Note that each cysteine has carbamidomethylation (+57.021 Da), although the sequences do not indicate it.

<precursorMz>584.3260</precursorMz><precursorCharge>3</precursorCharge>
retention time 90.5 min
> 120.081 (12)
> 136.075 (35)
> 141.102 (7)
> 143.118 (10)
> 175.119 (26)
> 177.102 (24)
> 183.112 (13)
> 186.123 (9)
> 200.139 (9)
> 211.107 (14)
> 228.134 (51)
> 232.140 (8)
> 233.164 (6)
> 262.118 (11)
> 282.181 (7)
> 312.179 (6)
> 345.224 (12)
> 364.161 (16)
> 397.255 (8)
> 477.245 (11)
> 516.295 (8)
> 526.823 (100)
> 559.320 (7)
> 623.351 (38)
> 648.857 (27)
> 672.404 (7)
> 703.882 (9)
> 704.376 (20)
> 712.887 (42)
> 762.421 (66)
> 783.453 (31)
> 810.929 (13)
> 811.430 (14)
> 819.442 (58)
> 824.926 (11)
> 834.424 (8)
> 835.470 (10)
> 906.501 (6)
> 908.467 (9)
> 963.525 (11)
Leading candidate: INVQEDIRPGLPMLR (very strong)
Mods: none
Monoisotopic mass: 1749.9560 Da
Error: +0.1 ppm
Bond coverage: 8 of 14
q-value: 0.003
Organism: Homo sapiens
Measured neutral mass: 1749.956 Da
Specificity: one end was not made by the enzyme
Residues the ladder does not order: E5-D6, I7-R8, P9-L11, P12-L14
Assignments:
| m/z | ion |
|---|---|
| 175.119 | y1 +R |
| 516.295 | y4 +PML |
| 783.453 | y7 +PGL |
| 526.823 | y9^2 +IR |
| 648.857 | y11^2 +ED |
| 712.887 | y12^2 +Q |
| 762.421 | y13^2 +V |
| 819.442 | y14^2 +N |
| 228.134 | b2 +IN |
| 703.882 | y12-H2O^2 |
| 704.376 | y12-NH3^2 |
| 810.929 | y14-NH3^2 |
| 211.107 | b2-NH3 |
| 200.139 | a2 |
| 811.430 | y14-NH3^2+i |

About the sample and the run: Organisms in this study: Homo sapiens and Mus musculus. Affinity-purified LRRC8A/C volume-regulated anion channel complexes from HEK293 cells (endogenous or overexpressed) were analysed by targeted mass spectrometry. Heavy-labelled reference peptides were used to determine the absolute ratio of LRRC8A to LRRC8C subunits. The proteins had been digested by trypsin. The peptides were measured on Orbitrap Exploris 480.